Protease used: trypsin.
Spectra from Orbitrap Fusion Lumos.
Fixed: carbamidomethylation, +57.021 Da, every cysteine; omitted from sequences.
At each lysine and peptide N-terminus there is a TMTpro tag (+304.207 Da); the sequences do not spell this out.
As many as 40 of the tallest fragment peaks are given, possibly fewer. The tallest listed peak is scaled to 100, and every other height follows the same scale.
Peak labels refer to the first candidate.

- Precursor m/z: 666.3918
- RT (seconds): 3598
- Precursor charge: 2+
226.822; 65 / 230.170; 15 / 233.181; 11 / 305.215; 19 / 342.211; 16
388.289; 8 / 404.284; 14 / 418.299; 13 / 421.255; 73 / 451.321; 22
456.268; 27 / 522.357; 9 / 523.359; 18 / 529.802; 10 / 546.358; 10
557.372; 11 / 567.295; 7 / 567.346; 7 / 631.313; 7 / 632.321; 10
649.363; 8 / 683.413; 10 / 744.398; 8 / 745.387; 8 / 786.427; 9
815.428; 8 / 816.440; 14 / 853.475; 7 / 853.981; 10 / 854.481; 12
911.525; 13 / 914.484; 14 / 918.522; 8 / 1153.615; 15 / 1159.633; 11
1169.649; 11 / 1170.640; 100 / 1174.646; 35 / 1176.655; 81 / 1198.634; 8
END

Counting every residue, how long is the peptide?
The peptide is 8 residues long.

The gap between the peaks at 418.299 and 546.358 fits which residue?
The residue mass of glutamine (Q) is 128.059, which matches the gap of 128.059.

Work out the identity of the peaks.
421.255 = y3 | 649.363 = y5 | 786.427 = y6 | 914.484 = y7 | 418.299 = b1 | 546.358 = b2 | 683.413 = b3 | 911.525 = b5 | 456.268 = b5^2+ | 529.802 = b6^2+ | 305.215 = intact tag

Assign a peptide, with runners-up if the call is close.
LQHIDFVR, probability 99%

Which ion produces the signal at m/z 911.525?
The identity of the m/z 911.525 peak is b5: the first 5 residues (LQHID), charge 1+.

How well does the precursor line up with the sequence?
A theoretical m/z of 666.3914 puts the error at +0.6 ppm.

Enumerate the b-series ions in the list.
b1, b2, b3, b5 and b6.

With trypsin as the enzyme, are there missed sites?
Missed cleavages: none.